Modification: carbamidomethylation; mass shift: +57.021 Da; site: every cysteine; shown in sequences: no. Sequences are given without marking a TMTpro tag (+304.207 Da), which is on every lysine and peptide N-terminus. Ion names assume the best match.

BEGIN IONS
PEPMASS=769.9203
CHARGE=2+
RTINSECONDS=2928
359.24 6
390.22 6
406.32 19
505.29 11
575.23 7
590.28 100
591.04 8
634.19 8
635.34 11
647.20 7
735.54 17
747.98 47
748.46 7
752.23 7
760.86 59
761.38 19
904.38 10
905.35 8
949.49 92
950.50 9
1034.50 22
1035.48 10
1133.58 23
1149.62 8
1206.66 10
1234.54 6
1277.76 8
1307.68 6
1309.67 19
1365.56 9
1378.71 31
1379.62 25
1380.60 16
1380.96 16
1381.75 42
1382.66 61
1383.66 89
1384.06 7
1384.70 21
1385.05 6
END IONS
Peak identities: 390.22 -> y4, 590.28 -> y6, 1034.50 -> y10, 1133.58 -> y11, 406.32 -> b1, 505.29 -> b2, 735.54 -> b4, 949.49 -> b6, 1149.62 -> b8, 1206.66 -> b9, 1277.76 -> b10, 760.86 -> p-H2O^2, 950.50 -> b6 M+1, 1035.48 -> y10 M+1
Possible identities:
- TVTEVDTVGASR [99%]
Theoretical neutral mass: 1537.8272 Da | Mass error: -0.8 ppm | Backbone bonds with an ion: 7 of 11 | Taxon: Streptomyces formicae | Residues whose order the peaks leave open: T3-E4, V5-D6, T7-V8, S11-R12

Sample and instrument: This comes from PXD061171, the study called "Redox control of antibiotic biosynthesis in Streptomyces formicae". Sampled organism(s): Streptomyces formicae. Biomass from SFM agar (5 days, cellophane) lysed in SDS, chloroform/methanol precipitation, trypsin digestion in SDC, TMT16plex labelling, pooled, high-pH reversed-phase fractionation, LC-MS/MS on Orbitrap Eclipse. The proteins underwent trypsin digestion. The peptide ions were fragmented by CID; the mass spectrometer was Orbitrap Eclipse. Fragment tolerance: 0.5 m/z.